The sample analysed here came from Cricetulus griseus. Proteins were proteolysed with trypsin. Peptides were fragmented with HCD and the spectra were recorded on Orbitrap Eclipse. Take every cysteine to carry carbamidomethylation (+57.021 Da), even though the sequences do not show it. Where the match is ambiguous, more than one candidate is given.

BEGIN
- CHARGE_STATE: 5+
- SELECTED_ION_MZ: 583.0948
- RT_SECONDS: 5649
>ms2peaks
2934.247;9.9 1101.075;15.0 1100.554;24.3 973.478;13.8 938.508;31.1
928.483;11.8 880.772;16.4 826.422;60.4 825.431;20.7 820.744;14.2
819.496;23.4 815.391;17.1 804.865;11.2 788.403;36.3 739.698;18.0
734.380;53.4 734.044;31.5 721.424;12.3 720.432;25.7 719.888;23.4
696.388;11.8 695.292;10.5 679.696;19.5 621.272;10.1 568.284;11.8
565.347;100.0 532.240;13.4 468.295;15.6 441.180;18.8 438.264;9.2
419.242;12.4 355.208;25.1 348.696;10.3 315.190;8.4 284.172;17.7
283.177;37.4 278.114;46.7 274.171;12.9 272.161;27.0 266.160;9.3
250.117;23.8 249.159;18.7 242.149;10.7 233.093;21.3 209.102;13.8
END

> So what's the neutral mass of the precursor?
2910.438 Da, i.e. (m/z − 1.00728) × 5.

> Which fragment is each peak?
284.172 y2 +HK | 355.208 y3 +A | 468.295 y4 +L | 565.347 y5 +P | 283.177 y5^2+ | 696.388 y6 +M | 348.696 y6^2+ | 825.431 y7 +E | 938.508 y8 +L | 679.696 y17^3+ | 1100.554 y18^2+ +Y | 734.044 y18^3+ | 788.403 y19^3+ +Y | 826.422 y20^3+ +N | 880.772 y21^3+ +Y | 272.161 b3 +TGL | 815.391 b20^3+ | 266.160 y2-H2O | 532.240 b5-NH3 | 695.292 b6-NH3 | 209.102 int. AH | 242.149 int. LQ | 250.117 int. YN-CO | 278.114 int. YN | 419.242 int. PLAH | 441.180 int. YNY | 734.380 y18^3+ M+1

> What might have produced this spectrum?
1) TGLYNYYDDEKEKLQILEMPLAHK [firm]

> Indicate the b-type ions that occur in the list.
b3 and b20.

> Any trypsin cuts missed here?
2 missed, following K11 and K13.

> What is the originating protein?
Serpin H1 (Serpinh1, Q9Z1W7), residues 239 to 262; number of other genes with the same peptide: 2.